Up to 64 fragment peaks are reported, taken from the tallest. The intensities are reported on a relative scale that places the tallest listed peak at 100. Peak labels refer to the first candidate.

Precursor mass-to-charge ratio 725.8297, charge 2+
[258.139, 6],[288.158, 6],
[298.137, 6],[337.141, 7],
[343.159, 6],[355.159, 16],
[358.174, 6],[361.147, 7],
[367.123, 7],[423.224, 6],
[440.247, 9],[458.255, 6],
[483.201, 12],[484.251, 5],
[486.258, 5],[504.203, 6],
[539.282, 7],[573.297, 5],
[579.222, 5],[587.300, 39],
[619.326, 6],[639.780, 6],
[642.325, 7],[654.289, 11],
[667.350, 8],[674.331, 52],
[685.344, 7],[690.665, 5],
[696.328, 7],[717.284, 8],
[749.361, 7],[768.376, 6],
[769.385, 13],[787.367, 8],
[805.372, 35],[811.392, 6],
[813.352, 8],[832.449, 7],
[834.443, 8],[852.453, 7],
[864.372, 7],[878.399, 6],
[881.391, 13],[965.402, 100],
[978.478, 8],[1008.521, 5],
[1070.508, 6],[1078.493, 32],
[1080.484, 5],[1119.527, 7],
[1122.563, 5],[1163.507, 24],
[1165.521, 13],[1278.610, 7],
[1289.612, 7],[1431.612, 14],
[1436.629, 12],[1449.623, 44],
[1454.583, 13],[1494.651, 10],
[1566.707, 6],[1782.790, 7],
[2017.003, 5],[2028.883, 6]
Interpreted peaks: {"b4-H2O": 355.16, "y8 2+": 483.20, "b5": 486.26, "y5": 587.30, "y6": 674.33, "y7-H2O": 787.37, "y7": 805.37, "b8": 864.37, "y8": 965.40, "y9": 1078.49, "y10": 1165.52, "y11": 1278.61}
Match: GDLSLC[+57.0215]MSPDEVK - 0.99
Modified residues: carbamidomethylation on C6; Calculated mass: 1449.6480 Da; Mass error: -2.1 ppm; Share of listed intensity explained: 43%; Backbone bonds with an ion: 7 of 12; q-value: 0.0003; Source protein: Cilia- and flagella-associated protein 161 (Cfap161, Q6P8Y0); Protein positions: 89-101; Measured neutral mass: 1449.645 Da; Order not shown by the fragments: G1-D2, P9-K13

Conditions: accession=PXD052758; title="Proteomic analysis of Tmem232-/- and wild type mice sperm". The sample was prepared from Mus musculus. Sample details: material: sperm from caudal epididymis; time: 8 weeks old; multiplexed genotypes: Tmem232 knockout and wild type. The protease here was trypsin. The data come from timsTOF Pro. Peaks come from MaxQuant's processed lists, in which most multiply charged fragments are given as 1+.